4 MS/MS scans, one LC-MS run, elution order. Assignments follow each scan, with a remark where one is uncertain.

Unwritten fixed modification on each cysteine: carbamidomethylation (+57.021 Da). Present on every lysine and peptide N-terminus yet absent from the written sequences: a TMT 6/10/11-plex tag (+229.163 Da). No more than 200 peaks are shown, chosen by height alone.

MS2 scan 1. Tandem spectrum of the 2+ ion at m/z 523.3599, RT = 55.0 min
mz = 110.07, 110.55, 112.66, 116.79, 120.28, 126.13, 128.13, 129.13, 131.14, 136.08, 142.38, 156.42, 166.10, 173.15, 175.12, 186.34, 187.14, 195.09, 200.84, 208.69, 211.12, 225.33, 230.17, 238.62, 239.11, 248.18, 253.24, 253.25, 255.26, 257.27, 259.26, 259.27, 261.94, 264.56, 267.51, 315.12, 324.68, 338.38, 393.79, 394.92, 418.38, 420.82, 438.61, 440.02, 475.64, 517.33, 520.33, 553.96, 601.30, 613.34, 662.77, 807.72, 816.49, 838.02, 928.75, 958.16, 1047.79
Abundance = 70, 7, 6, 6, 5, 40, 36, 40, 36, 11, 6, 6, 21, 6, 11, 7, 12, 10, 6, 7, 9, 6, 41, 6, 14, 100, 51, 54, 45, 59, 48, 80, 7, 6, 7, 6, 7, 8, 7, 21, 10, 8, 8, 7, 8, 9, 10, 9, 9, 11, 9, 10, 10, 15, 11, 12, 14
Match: unidentified

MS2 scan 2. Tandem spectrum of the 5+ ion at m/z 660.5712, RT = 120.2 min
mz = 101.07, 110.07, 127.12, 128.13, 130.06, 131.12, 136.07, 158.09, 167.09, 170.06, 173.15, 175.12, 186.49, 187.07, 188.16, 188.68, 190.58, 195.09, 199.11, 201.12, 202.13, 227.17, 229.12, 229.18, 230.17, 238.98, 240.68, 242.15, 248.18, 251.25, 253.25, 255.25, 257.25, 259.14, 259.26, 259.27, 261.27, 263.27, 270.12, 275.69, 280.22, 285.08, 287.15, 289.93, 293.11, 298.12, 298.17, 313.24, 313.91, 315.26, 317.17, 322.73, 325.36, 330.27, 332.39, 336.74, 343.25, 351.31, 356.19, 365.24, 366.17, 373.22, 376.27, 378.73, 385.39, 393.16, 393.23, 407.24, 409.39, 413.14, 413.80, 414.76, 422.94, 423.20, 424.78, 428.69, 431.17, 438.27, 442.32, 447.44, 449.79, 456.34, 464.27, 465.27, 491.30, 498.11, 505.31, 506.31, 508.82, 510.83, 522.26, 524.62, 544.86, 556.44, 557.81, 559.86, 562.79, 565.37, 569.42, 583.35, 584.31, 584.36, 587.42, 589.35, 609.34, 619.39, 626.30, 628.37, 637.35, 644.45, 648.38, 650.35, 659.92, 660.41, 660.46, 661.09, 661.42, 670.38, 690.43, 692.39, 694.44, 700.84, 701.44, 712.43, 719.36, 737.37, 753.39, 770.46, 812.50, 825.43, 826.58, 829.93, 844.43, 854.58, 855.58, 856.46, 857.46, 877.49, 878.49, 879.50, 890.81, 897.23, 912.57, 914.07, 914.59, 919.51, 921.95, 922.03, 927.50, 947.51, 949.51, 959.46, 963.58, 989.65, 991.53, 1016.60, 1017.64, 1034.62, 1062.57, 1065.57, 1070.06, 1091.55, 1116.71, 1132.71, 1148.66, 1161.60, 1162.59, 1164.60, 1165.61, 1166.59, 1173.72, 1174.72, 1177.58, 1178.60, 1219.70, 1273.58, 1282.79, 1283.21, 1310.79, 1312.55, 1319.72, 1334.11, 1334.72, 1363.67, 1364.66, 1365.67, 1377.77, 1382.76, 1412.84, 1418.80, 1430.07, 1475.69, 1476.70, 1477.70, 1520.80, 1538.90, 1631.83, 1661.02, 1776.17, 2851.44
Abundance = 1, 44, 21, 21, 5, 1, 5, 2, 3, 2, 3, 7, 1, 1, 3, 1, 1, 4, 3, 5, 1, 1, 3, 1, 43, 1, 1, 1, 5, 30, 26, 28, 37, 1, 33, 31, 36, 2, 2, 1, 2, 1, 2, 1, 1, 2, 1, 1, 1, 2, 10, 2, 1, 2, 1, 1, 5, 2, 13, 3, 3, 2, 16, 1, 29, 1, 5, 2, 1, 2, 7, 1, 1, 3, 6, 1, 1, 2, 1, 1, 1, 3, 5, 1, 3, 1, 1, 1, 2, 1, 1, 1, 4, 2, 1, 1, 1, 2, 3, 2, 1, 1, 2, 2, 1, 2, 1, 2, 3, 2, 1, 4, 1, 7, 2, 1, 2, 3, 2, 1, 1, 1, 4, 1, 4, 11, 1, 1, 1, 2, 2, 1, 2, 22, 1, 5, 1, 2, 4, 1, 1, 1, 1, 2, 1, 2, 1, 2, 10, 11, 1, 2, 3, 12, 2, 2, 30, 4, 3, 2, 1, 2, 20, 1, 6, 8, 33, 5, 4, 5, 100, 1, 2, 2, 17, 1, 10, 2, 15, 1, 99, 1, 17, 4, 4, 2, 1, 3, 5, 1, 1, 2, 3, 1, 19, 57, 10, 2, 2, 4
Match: unknown

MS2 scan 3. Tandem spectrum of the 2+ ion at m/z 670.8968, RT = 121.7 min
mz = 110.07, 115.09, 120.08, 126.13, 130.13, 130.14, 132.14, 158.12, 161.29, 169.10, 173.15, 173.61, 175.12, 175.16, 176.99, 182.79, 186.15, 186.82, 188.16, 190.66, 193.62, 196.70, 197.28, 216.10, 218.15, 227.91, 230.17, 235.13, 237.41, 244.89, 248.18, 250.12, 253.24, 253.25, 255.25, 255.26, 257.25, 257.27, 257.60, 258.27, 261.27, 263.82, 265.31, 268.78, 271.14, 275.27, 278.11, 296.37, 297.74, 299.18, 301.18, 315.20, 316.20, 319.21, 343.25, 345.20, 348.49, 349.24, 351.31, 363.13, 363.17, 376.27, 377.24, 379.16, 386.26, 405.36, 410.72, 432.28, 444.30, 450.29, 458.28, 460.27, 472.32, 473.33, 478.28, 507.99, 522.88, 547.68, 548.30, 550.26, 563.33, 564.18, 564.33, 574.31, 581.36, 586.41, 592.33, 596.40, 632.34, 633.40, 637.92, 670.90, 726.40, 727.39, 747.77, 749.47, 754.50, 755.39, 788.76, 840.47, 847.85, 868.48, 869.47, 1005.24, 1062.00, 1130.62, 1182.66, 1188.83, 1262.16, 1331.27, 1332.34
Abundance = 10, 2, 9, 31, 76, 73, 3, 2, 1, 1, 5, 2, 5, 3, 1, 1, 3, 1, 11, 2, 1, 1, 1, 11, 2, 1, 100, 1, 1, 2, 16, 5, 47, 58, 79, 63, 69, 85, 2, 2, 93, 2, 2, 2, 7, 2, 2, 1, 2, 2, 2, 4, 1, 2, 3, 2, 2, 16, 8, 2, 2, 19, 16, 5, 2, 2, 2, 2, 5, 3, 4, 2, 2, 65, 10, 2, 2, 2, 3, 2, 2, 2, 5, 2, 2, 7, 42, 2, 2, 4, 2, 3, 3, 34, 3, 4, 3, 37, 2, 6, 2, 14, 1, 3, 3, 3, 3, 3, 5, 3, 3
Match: FTNYLPK (prob. 0.90)
Residues the ladder does not order: none
Ion assignments:
376.27: y1 +K
473.33: y2 +P
586.41: y3 +L
749.47: y4 +Y
377.24: b1 +F
478.28: b2 +T
592.33: b3 +N
755.39: b4 +Y
868.48: b5 +L
460.27: b2-H2O
574.31: b3-H2O
349.24: a1
450.29: a2
564.33: a3
727.39: a4
840.47: a5
670.90: p²⁺
379.16: internal TNY
120.08: imm F
230.17: intact tag
126.13: reporter ion
130.13: reporter ion
130.14: reporter ion
869.47: b5 M+1

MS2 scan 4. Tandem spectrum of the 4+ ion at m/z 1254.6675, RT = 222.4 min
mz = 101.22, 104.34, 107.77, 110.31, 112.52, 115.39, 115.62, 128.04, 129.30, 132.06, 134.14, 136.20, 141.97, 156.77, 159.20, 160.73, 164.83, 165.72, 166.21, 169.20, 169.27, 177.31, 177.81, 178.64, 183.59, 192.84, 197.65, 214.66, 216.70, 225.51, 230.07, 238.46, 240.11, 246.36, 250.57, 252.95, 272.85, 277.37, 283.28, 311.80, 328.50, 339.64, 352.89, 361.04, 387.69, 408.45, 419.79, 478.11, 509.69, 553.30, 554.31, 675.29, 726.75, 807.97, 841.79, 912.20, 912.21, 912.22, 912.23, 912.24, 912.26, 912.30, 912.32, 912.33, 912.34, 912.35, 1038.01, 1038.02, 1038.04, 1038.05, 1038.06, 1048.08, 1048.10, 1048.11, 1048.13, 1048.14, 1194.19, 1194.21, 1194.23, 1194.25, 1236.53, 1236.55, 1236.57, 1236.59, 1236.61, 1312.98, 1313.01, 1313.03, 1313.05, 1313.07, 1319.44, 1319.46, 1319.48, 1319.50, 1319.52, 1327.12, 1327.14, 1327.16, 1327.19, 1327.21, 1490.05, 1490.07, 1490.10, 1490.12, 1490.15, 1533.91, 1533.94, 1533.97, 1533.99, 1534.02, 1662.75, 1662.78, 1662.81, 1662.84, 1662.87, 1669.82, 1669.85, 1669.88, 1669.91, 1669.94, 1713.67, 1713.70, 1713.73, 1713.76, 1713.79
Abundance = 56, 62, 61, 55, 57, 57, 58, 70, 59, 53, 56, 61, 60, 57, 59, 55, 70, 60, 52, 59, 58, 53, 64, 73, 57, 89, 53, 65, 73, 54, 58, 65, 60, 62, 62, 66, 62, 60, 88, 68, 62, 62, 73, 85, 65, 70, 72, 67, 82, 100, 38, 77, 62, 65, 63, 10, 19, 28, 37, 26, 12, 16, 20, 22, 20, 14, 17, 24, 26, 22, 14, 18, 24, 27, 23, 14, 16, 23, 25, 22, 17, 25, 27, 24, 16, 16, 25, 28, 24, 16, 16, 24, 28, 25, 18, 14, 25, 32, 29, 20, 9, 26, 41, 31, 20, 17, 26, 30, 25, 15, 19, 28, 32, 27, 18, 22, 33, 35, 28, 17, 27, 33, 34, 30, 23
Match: no reliable match

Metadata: The specimen is from Mytilus galloprovincialis. The sample: material: oocytes; multiplexed conditions: seawater control, DMSO 1.5 M, ethylene glycol 1.5 M, each cryoprotectant with flash freezing or monitored slow freezing; fraction: 7. Proteins were subjected to digestion with trypsin. Instrument for these spectra: LTQ Orbitrap Elite.